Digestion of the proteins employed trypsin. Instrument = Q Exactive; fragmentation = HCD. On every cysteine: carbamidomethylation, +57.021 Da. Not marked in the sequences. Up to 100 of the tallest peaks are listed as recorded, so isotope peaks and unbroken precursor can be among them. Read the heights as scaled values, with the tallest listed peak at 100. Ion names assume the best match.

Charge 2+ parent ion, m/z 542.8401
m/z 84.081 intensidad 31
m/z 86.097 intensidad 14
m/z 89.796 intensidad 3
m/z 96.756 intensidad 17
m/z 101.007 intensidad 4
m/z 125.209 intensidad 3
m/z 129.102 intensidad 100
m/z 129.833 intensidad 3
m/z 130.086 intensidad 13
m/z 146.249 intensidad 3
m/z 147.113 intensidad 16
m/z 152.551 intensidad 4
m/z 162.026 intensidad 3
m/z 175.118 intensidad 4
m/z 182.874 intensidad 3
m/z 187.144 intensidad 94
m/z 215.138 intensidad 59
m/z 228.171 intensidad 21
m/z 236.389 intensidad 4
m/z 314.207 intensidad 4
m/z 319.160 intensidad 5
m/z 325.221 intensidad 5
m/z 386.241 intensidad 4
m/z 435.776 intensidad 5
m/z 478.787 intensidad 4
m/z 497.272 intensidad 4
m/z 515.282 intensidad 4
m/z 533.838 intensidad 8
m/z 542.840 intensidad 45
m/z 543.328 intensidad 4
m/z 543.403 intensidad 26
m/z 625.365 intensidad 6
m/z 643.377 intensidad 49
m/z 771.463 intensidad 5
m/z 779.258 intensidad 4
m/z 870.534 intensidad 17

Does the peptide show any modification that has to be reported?
No modification to report.

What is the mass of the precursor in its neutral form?
1083.666 Da, from (m/z − 1.00728) × 2.

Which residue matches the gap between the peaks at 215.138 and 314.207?
Delta = 99.069; match: valine (V) (residue mass 99.068).

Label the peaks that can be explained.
[(84.081, "K-NH3 immonium"), (86.097, "L/I immonium"), (129.102, "y1-H2O"), (130.086, "y1-NH3"), (147.113, "y1"), (187.144, "a2"), (215.138, "b2"), (228.171, "internal VK"), (314.207, "b3"), (319.160, "y3"), (325.221, "internal VKP"), (386.241, "y7++"), (435.776, "y8++"), (497.272, "internal PVKGD"), (533.838, "precursor-H2O++"), (542.840, "precursor++"), (625.365, "y6-H2O"), (643.377, "y6"), (771.463, "y7"), (870.534, "y8")]

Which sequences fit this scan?
TIVKPVKGDK, probability 0.99

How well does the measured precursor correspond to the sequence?
The calculated m/z comes out at 542.8399, for an error of +0.4 ppm.

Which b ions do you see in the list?
b2 and b3.

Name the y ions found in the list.
y1, y3, y6, y7 and y8.

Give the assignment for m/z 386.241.
The peak at m/z 386.241 is y7++: the last 7 residues (KPVKGDK), charge 2+.